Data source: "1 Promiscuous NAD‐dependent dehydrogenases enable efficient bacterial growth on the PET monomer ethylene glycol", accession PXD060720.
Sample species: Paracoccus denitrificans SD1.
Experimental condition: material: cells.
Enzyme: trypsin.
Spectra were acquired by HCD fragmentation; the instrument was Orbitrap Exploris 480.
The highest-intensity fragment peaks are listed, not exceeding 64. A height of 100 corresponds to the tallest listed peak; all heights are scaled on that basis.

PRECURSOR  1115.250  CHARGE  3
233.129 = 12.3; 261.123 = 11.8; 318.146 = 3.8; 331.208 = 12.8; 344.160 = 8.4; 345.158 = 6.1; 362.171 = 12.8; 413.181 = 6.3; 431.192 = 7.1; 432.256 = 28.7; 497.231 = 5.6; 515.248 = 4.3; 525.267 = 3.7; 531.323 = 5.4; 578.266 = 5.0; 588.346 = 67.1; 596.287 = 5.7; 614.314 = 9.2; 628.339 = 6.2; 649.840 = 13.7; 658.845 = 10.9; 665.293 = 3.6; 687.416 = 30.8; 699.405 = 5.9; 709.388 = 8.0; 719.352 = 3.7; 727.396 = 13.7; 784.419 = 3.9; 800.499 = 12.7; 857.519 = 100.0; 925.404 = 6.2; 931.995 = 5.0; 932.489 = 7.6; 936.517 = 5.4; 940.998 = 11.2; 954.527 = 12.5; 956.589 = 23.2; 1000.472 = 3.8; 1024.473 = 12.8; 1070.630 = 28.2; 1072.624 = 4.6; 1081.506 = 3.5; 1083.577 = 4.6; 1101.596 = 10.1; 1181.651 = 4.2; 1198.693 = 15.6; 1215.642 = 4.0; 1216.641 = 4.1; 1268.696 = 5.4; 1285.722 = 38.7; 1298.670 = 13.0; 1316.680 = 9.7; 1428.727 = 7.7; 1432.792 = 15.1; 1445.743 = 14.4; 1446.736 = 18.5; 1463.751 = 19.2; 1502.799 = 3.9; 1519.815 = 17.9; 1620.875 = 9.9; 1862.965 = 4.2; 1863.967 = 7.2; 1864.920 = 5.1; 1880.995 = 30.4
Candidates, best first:
  VDGLGTAIGGLFNTFPYTSFSQNVGLVGVTGVR (confidence 0.99)
PTMs: none
Explained intensity: 85%
Backbone bonds with an ion: 22 of 32
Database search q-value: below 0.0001
Protein: Uracil-xanthine permease (Pden_3917, A1B8Y9)
Organism: Paracoccus denitrificans
Interpreted peaks:
ion	m/z
y9	857.519
y6	588.346
y13	1285.722
y7	687.416
y18	1880.995
y4	432.256
y11	1070.630
y10	956.589
b15	1463.751
b15-NH3	1446.736
y15	1519.815
y12	1198.693
y14	1432.792
b15-H2O	1445.743
b8	727.396
b14-H2O	1298.670
int. PYT	362.171
y3	331.208
y8	800.499
b11	954.527
int. PY-CO	233.129
int. PY	261.123
y18++	940.998
b12	1101.596
y16	1620.875
b14	1316.680
b7	614.314
int. PYT-H2O	344.160
b8-H2O	709.388
y18-NH3++	932.489
y18-NH3	1863.967
a8	699.405
y5	531.323
b11-H2O	936.517
y13-NH3	1268.696
y18-H2O++	931.995
b12-H2O	1083.577
y12-NH3	1181.651
y18-H2O	1862.965
b13 isotope	1216.641
b13	1215.642
b9	784.419
y15-NH3	1502.799
b6-H2O	525.267